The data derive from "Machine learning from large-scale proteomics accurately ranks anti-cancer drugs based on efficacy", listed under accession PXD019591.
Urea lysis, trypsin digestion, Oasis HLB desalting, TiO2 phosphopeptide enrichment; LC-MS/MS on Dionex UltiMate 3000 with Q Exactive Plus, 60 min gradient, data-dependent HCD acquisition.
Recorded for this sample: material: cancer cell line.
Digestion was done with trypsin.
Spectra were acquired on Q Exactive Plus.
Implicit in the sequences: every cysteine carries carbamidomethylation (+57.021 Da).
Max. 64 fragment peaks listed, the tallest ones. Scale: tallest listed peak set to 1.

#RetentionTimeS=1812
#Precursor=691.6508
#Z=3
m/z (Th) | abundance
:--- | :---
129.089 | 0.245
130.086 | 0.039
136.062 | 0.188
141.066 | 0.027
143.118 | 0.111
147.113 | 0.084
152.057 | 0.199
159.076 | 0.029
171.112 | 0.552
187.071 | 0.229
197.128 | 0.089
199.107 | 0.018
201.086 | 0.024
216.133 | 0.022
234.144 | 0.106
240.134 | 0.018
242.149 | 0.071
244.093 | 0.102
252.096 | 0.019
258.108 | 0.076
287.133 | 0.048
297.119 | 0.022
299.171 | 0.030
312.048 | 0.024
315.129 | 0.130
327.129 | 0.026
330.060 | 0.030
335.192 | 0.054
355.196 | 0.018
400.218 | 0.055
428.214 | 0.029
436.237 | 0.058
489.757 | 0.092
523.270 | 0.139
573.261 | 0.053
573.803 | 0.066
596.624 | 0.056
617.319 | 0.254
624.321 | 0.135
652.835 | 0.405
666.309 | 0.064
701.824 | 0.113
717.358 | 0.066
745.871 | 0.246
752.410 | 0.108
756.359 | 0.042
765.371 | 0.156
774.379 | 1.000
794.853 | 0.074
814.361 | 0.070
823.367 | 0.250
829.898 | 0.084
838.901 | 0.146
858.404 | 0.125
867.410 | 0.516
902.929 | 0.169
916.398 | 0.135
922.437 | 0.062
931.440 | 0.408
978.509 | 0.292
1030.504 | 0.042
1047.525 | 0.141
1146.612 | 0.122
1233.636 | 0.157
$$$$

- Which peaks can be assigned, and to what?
  147.113 y1+; 234.144 y2+; 335.192 y3+; 436.237 y4+; 523.270 y5+; 624.321 y6+; 752.410 y7+; 978.509 y9+; 489.757 y9++; 573.261 y10++; 666.309 y12++; 701.824 y13++; 794.853 y15++; 823.367 y16++; 916.398 y18++; 171.112 b2+; 242.149 b3+; 299.171 b4+; 428.214 b5+; 130.086 y1-NH3+; 216.133 y2-H2O+; 1047.525 y10-H3PO4+; 573.803 y11-H3PO4++; 1233.636 y12-H3PO4+; 617.319 y12-H3PO4++; 652.835 y13-H3PO4++; 717.358 y14-H3PO4++; 745.871 y15-H3PO4++; 774.379 y16-H3PO4++; 814.361 y16-H2O++; 838.901 y17-H3PO4++; 867.410 y18-H3PO4++; 902.929 y19-H3PO4++; 931.440 y20-H3PO4++; 143.118 a2+; 400.218 a5+; 141.066 int. AS-H2O; 159.076 int. AS; 187.071 int. GE; 201.086 int. EA; 244.093 int. GEG; 258.108 int. AGE; 315.129 int. GAGE; 355.196 int. PEK

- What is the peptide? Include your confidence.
  LGAGEGGEASVS[+79.9663]PEKTSTTSK
Match confidence: 0.99

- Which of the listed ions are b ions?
  b2, b3, b4 and b5.

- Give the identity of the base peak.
  The peak at m/z 774.379 comes from y16-H3PO4++, that is, the last 16 residues (GGEASVSPEKTSTTSK), charge 2+ after loss of phosphoric acid.

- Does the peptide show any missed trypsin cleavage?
  The number of missed sites is 1: after K15.

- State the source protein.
  Treacle protein (TCOF1, Q13428), residues 1367 to 1387.